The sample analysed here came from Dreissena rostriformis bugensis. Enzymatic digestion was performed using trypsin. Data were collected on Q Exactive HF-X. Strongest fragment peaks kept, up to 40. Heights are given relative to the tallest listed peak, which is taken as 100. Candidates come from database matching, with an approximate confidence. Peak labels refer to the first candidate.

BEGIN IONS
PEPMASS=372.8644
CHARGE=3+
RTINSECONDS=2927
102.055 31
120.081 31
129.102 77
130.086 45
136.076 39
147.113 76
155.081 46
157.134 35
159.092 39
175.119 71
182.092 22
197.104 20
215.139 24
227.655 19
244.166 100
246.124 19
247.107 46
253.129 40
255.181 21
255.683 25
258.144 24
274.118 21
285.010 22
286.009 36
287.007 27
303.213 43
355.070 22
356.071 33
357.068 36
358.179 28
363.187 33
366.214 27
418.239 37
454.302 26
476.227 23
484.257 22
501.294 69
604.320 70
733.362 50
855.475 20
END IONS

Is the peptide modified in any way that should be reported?
No modification to report.

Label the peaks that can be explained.
y1+ +K = 147.113; y2+ +R = 303.213; y3+ +D = 418.239; y4+ +W = 604.320; y5+ +E = 733.362; y1-H2O+ = 129.102; y1-NH3+ = 130.086; y5-H2O++ = 358.179; b2-H2O+ = 182.092; b3-H2O+ = 253.129; b4-H2O+ = 366.214; imm(E) = 102.055; imm(W) = 159.092

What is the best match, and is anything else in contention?
QAALEWDRK
ID confidence: 99%

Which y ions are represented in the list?
y1, y2, y3, y4 and y5.

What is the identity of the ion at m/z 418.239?
At m/z 418.239 the ion is y3+, which denotes the last 3 residues (DRK), charge 1+.

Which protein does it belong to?
Uncharacterized protein (DPMN_067674, A0A9D4BSZ6, Dreissena polymorpha), residues 86 to 94.

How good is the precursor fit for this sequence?
The theoretical m/z is 372.8647, which gives an error of -0.9 ppm.